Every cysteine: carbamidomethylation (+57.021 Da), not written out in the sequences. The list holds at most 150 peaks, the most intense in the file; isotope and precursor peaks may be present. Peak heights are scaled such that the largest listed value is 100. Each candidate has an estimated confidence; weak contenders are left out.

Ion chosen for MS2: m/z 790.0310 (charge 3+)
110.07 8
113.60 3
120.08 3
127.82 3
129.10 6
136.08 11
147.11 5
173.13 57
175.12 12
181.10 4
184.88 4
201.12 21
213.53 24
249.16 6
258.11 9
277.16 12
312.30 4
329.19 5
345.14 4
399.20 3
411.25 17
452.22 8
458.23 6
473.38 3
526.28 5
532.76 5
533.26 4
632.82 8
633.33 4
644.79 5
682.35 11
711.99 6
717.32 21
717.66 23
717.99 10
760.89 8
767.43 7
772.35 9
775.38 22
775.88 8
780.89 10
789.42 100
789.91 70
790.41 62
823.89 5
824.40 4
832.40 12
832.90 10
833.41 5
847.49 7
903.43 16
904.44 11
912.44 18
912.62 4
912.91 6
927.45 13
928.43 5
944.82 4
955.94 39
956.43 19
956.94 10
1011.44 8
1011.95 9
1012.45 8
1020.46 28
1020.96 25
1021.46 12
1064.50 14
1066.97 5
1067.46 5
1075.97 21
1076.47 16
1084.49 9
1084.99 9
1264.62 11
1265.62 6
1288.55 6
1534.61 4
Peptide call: SLQESCNGEVSLHCLQDHVR (99%)
Modifications: only the fixed ones
Chemical formula: C95H154N32O35S2
Calculated mass: 2367.0696 Da
Explained intensity: 53%
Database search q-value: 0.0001
Protein match: Transmembrane protein 214 (tmem214, F1QEL0)
Organism: Danio rerio
Residues the ladder does not order: S1-L2, G8-E9, S11-L12, L15-Q16, H18-V19
Peak labels: y1+ = 175.12 | y3+ = 411.25 | y4+ = 526.28 | y6+ = 767.43 | y7+ = 927.45 | y8+ = 1064.50 | y8++ = 532.76 | y10+ = 1264.62 | y10++ = 632.82 | y11++ = 682.35 | y13++ = 775.38 | y14++ = 832.40 | y15++ = 912.44 | y16++ = 955.94 | y17++ = 1020.46 | y18++ = 1084.49 | b2+ = 201.12 | b3+ = 329.19 | b4+ = 458.23 | y14-NH3++ = 823.89 | y15-H2O++ = 903.43 | y17-H2O++ = 1011.44 | y18-NH3++ = 1075.97 | b16-H2O++ = 912.91 | a2+ = 173.13 | internal-QE = 258.11 | internal-QES = 345.14 | immonium H = 110.07 | y8++ isotope = 533.26 | y13++ isotope = 775.88 | y14++ isotope = 832.90 | y14++ 2nd isotope = 833.41 | y16++ isotope = 956.43 | y16++ 2nd isotope = 956.94 | y17-H2O++ isotope = 1011.95 | y17-H2O++ 2nd isotope = 1012.45 | y17++ isotope = 1020.96 | y17++ 2nd isotope = 1021.46 | y18-NH3++ isotope = 1076.47 | y18++ isotope = 1084.99 | y10+ isotope = 1265.62

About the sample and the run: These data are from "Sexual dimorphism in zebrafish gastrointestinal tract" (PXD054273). organism=Danio rerio. Label-free proteomics of the zebrafish gastrointestinal tract to identify proteins underlying sexual dimorphism in digestion, absorption and drug metabolism. Sample conditions: material: gastrointestinal tract. Protease used: trypsin. Acquired on Q Exactive HF with HCD.